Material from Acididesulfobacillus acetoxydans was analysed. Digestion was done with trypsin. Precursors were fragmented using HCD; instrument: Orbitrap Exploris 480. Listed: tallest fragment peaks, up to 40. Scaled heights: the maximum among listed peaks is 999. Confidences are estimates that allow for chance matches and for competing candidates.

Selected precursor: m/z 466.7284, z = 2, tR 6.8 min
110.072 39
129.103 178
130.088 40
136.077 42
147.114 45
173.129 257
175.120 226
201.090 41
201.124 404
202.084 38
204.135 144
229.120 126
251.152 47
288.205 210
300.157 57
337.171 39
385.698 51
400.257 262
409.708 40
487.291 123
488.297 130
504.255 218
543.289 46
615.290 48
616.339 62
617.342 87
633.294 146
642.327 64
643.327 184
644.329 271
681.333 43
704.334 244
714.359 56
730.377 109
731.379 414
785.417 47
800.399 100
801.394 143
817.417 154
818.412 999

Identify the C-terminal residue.
R, that is, arginine.

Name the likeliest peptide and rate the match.
DLAEGTGNR - confident

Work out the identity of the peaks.
y1 = 175.120; a2 = 201.124; b2 = 229.120; b3 = 300.157; y5 = 504.255; y6-H2O = 615.290; y6 = 633.294; y7 = 704.334; y8-NH3 = 800.399; y8 = 817.417